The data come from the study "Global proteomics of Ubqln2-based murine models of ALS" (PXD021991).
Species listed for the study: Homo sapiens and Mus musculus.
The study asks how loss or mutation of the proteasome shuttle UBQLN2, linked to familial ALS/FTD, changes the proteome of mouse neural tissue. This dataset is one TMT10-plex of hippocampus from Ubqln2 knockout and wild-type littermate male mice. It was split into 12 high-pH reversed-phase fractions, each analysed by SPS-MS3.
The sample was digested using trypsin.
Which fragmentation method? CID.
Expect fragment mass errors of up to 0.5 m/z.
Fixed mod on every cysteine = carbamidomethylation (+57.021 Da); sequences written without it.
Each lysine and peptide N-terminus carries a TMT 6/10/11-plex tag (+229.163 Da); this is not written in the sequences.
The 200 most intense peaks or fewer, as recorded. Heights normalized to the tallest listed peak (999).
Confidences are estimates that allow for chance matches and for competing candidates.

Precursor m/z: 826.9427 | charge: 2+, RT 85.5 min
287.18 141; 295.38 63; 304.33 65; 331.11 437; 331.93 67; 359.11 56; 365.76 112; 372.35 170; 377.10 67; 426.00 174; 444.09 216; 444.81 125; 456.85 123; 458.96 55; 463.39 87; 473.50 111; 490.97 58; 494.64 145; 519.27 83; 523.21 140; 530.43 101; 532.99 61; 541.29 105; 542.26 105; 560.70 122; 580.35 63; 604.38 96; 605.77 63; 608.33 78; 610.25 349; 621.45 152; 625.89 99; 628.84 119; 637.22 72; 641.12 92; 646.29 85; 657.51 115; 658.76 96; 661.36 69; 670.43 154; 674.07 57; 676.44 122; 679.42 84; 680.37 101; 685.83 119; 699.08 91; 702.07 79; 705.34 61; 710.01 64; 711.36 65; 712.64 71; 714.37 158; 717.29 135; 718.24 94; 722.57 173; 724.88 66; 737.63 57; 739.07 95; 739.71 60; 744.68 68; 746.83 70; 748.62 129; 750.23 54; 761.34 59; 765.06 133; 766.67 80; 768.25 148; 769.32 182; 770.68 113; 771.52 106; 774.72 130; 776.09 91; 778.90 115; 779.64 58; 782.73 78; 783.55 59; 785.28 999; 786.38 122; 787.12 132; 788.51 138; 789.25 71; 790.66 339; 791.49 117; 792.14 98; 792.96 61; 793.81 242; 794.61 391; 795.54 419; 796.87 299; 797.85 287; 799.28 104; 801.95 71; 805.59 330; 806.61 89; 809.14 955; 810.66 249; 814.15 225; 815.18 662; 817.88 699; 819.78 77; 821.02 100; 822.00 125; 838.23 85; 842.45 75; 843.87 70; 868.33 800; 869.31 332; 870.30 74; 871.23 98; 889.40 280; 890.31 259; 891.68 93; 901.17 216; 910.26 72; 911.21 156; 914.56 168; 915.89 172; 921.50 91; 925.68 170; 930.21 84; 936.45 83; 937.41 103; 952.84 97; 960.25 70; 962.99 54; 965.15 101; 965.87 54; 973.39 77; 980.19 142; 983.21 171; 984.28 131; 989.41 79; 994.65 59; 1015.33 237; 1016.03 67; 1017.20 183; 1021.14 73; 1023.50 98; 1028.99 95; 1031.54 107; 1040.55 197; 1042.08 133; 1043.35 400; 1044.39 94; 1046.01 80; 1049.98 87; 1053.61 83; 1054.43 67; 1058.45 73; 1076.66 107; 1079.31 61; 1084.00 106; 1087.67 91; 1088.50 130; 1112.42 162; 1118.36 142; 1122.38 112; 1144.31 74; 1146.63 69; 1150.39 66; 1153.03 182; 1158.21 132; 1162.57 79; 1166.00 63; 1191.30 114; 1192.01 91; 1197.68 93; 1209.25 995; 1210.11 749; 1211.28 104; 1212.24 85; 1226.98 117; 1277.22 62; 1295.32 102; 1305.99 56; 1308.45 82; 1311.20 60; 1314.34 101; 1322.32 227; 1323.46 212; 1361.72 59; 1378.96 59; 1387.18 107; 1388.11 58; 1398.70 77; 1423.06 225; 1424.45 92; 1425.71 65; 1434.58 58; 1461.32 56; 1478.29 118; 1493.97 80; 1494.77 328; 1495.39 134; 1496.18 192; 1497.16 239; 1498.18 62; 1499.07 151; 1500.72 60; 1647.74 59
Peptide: TLPEDEESFK (confidence 99%)
Elemental formula: C68[13C]8H119N13[15N]2O25
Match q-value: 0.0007
Taxon: Mus musculus
Measured neutral mass: 1651.871 Da
Order not fixed by the main ion series: E4-D5, S8-K10
Assignments:
- b(5), 785.28
- y(5), 868.33
- prec-18(2+), 817.88
- b(1), 331.11
- b(7), 1043.35
- y(3), 610.25
- y(5) isotope, 869.31
- b(2), 444.09
- y(7), 1112.42
- y(2) or b(3)-18, 523.21
- b(5) isotope, 786.38
- b(3), 541.29
- b(7) isotope, 1044.39
- y(1)-17, 359.11